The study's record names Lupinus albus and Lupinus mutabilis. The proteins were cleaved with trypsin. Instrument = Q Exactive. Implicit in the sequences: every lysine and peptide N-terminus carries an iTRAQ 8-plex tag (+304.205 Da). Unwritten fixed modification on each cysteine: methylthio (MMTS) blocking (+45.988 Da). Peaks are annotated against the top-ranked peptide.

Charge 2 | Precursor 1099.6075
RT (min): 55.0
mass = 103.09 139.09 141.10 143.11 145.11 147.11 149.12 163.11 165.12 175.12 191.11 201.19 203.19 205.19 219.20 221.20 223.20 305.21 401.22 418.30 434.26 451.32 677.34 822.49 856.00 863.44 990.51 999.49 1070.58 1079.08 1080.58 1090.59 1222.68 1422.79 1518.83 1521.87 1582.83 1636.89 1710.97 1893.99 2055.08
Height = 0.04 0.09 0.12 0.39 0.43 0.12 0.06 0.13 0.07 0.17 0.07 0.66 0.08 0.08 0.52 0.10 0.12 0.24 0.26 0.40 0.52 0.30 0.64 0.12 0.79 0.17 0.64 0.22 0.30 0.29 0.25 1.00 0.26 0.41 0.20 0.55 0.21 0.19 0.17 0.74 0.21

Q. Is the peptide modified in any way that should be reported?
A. Modifications to report: none.

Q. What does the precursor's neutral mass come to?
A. Take the m/z, subtract 1.00728, multiply what remains by 2, and you get 2197.200 Da.

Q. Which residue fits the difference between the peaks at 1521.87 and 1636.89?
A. The two peaks differ by 115.02; this matches aspartate (D), residue mass 115.03.

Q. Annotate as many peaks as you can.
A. y1 = 175.12; y3 = 401.22; y8 = 1222.68; y10 = 1422.79; y11 = 1521.87; y12 = 1636.89; b1 = 434.26; b3 = 677.34; b5 = 863.44; precursor-H2O 2+ = 1090.59; whole tag = 305.21

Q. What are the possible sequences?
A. {"EQDVSLGANKFPER": 0.99}

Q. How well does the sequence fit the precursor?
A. The calculated m/z is 1099.6049, so the error is +2.4 ppm.

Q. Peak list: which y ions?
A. y1, y3, y8, y10, y11 and y12.

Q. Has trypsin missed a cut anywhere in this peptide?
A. 1 missed: after K10.

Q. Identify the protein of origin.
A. Putative major intrinsic protein (Lalb_Chr17g0346641, A0A6A5LXP2, Lupinus albus), residues 5 to 18 (shared; other genes: 7).